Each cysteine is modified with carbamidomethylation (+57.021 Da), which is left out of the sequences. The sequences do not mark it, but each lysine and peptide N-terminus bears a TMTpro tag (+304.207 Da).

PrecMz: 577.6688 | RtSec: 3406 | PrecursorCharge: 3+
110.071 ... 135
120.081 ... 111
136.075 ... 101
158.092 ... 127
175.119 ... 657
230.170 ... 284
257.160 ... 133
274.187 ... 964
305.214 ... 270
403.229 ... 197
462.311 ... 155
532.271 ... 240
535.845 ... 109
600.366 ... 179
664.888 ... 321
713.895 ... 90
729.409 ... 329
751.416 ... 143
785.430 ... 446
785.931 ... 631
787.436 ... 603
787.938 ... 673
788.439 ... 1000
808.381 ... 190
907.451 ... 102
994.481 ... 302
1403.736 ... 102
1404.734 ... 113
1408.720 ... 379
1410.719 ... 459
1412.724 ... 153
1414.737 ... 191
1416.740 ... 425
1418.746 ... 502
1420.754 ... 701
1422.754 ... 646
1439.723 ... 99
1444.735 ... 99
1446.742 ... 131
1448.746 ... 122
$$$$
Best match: KSVFEEEVR
Confidence: 99%
PTMs: only the fixed ones
Theoretical neutral mass: 1729.9860 Da
Error: -0.8 ppm
Share of listed intensity explained: 35%
Backbone bonds with an ion: 8 of 8
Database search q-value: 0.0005
Taxon: Homo sapiens
Measured neutral mass: 1729.985 Da
Order not shown by the fragments: none
Fragment assignments:
imm. F: 120.081
y1-NH3: 158.092
y1: 175.119
y2-NH3: 257.160
y2: 274.187
cleaved tag: 305.214
y3: 403.229
b3++: 462.311
y4: 532.271
b4++: 535.845
b5++: 600.366
b6++: 664.888
b7++: 729.409
y6: 808.381
y7: 907.451
y8: 994.481

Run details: Species of origin: Homo sapiens. The protease used was trypsin. Data were collected with HCD fragmentation on Orbitrap Exploris 480.